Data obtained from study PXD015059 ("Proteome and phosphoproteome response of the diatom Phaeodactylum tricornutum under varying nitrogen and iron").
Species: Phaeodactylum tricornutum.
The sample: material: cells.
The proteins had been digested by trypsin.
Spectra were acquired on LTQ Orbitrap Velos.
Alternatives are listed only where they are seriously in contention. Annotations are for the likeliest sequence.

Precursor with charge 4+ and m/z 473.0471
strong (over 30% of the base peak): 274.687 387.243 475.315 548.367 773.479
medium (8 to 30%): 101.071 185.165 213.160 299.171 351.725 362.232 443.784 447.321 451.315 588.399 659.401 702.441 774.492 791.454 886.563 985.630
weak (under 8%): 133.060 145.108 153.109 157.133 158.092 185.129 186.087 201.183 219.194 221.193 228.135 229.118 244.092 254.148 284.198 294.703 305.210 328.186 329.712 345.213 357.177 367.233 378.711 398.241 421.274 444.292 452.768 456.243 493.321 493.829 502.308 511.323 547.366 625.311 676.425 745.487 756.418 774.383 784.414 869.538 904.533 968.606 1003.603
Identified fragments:
  548.367 y2
  475.315 b2
  274.687 y2^2+
  773.479 b5
  451.315 y1
  702.441 b4
  588.399 b3
  886.563 b6
  362.232 b1
  185.165 IV-28 internal
  213.160 IV internal
  791.454 y4
  985.630 b7
  299.171 LNA internal
  659.401 y3-17
  101.071 Imm-Q
  447.321 a2
  904.533 y5
  244.092 DQ internal
  305.210 cleaved tag
  328.186 VID internal
  186.087 NA internal
  357.177 IDQ internal
  229.118 ID internal
  1003.603 y6
  869.538 b6-17
  676.425 y3
  228.135 LN internal
  185.129 AI internal
  158.092 NA-28 internal
  157.133 AI-28 internal
  456.243 VIDQ internal
  968.606 b7-17
  502.308 y6^2+
  452.768 y5^2+
  745.487 a5
Suggested sequence: [iTRAQ8plex]-GLLNAIVIDQPK[iTRAQ8plex] (0.99)
PTMs: an iTRAQ 8-plex tag on the N-terminus and an iTRAQ 8-plex tag on K12 | Formula: C72[13C]14H149N21[15N]2O23 | Error: -0.7 ppm | Intensity explained: 78% | Bond coverage: 11 of 11 | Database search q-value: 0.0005 | Protein's organism: Phaeodactylum tricornutum | Neutral mass: 1888.159 Da